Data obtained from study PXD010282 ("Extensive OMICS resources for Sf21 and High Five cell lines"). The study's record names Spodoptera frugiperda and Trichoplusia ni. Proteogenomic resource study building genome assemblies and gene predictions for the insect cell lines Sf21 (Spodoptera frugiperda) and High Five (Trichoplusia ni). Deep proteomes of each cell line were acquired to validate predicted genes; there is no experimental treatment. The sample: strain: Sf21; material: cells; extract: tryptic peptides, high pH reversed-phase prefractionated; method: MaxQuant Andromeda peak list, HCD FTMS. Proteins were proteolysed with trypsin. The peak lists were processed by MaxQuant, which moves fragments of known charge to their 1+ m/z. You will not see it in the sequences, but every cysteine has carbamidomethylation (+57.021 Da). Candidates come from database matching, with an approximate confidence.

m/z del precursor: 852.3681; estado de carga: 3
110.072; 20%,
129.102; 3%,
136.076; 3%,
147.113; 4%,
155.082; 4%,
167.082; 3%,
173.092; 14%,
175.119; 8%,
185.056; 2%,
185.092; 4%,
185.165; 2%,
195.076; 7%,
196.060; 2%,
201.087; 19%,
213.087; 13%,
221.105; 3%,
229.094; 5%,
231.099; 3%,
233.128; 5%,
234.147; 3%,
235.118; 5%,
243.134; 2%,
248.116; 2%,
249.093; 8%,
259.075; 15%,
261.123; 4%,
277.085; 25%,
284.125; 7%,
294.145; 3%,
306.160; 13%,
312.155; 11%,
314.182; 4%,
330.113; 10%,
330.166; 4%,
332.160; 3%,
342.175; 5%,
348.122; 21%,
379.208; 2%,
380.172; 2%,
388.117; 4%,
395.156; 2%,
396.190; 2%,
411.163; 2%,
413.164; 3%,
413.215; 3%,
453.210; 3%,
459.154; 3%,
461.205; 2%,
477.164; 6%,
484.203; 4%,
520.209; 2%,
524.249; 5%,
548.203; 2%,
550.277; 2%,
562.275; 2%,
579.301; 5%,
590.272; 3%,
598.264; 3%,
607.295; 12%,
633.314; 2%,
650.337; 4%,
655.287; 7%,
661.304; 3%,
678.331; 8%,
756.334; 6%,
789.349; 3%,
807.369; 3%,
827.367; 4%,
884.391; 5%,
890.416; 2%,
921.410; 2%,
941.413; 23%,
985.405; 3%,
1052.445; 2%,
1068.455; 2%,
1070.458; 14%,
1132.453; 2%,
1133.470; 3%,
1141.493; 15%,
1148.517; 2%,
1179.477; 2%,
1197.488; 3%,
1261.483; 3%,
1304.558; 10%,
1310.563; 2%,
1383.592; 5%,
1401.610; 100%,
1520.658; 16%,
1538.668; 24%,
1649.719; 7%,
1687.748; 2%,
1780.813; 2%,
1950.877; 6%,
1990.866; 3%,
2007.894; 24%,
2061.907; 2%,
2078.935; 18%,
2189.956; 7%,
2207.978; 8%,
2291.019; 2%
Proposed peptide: AEM(ox)EAGGNIQHPYAEGGATGYEMR
Est. probability: 0.99
Chemical formula: C106H159N31O39S2
Monoisotopic mass: 2554.0853 Da
Source protein: Dynactin subunit 1 (LOC126912239, A0A9R0E634)
Position in protein: 367-390
Protein's organism: Spodoptera frugiperda
Neutral mass: 2554.082 Da
Fragment matches:
| m/z | ion |
|---|---|
| 175.119 | y1 |
| 306.160 | y2 |
| 598.264 | y4 |
| 655.287 | y5 |
| 756.334 | y6 |
| 827.367 | y7 |
| 884.391 | y8 |
| 941.413 | y9 |
| 1070.458 | y10 |
| 1141.493 | y11 |
| 1304.558 | y12 |
| 1401.610 | y13 |
| 1538.668 | y14 |
| 890.416 | y16^2 |
| 1950.877 | y18 |
| 2007.894 | y19 |
| 2078.935 | y20 |
| 2207.978 | y21 |
| 201.087 | b2 |
| 348.122 | b3 |
| 477.164 | b4 |
| 548.203 | b5 |
| 1052.445 | y10-H2O |
| 1383.592 | y13-H2O |
| 1520.658 | y14-H2O |
| 1990.866 | y19-NH3 |
| 2061.907 | y20-NH3 |
| 2189.956 | y21-H2O |
| 2291.019 | y22-CH4SO |
| 284.125 | b3-CH4SO |
| 330.113 | b3-H2O |
| 413.164 | b4-CH4SO |
| 459.154 | b4-H2O |
| 484.203 | b5-CH4SO |
| 173.092 | a2 |
| 520.209 | a5 |
| 229.094 | int(GGN) |
| 233.128 | int(PY-CO) |
| 235.118 | int(HP) |
| 249.093 | int(EM(ox)-CO) |
| 259.075 | int(EM(ox)-H2O) |
| 261.123 | int(PY) |
| 277.085 | int(EM(ox)) |
| 332.160 | int(PYA) |
| 342.175 | int(GGNI) |
| 379.208 | int(IQH) |
| 413.215 | int(GNIQ) |
| 461.205 | int(PYAE) |
| 110.072 | Imm-H |
| 136.076 | Imm-Y |